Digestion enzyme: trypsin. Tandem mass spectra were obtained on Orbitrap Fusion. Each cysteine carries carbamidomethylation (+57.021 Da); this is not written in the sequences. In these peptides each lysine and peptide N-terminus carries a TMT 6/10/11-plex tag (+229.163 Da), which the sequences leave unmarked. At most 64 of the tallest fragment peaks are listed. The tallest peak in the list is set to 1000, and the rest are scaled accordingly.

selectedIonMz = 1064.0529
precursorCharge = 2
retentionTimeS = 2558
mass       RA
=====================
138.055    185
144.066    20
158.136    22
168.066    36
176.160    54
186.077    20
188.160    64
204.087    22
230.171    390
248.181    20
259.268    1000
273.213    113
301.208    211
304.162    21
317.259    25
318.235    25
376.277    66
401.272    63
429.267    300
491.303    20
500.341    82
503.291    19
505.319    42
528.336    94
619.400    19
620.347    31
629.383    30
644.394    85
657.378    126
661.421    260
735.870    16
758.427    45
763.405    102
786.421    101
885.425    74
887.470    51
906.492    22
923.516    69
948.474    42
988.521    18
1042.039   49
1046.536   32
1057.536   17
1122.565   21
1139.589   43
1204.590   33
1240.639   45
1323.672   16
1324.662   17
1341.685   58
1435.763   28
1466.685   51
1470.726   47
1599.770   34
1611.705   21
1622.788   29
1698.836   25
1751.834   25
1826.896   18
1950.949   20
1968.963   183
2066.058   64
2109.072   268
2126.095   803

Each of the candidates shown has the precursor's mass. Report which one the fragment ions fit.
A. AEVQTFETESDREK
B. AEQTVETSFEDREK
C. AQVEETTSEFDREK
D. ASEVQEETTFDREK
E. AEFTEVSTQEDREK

C; AQVEETTSEFDREK. Matches among the b and y ions: 12 for A, 13 for B, 23 for C, 10 for D and 9 for E.

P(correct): 99%
Peak labels: whole tag (230.171), b2 (429.267), y3 (661.421), b1 (301.208), b4 (657.378), a1 (273.213), b5 (786.421), b3 (528.336), y3-NH3 (644.394), a3 (500.341), y5 (923.516), y1 (376.277), a2 (401.272), y9 (1341.685), b11 (1466.685), b6 (887.470), y10 (1470.726), y8 (1240.639), a5 (758.427), y7 (1139.589), y2 (505.319), y11 (1599.770), b9 (1204.590), a4 (629.383), b12 (1622.788), y12 (1698.836), b13 (1751.834), y5-NH3 (906.492), y7-NH3 (1122.565), y13 (1826.896), b7 (988.521), b8-H2O (1057.536), y9-NH3 (1324.662), y10^2+ (735.870), y9-H2O (1323.672)